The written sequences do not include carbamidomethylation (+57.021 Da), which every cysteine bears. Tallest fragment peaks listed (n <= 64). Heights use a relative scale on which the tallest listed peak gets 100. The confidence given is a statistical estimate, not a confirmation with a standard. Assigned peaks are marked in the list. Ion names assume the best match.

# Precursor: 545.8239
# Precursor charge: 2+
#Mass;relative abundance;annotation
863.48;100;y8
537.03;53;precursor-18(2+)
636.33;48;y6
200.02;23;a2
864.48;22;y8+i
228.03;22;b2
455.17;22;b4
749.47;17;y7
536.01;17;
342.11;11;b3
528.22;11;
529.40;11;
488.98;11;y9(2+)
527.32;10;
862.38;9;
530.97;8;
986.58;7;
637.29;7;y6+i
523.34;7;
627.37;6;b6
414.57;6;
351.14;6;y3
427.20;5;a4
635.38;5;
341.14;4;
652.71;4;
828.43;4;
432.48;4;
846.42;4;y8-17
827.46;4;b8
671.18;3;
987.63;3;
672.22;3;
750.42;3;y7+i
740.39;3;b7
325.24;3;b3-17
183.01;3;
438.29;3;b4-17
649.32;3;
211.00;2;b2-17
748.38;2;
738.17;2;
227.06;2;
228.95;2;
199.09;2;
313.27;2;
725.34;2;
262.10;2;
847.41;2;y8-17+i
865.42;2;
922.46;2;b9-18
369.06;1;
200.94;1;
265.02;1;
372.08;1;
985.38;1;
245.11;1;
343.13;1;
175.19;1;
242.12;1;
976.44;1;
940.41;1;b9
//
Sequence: NINIGDISIK(+4)
Match probability: 0.99
PTMs: a SILAC label on K10; Formula: C47H79[2H]4N13O16; Intensity explained: 71%; Bonds covered: 8 of 9; Protein match: AP-3 complex subunit sigma-1 (AP3S1, Q92572); Taxon: Homo sapiens; Measured neutral mass: 1089.633 Da; Order not shown by the fragments: G5-D6

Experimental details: The sample was sourced from Homo sapiens. Protease for the digest: trypsin. The mass spectrometer used for acquisition was LTQ Orbitrap Elite. The fragment scans are low resolution (about ±0.5 m/z).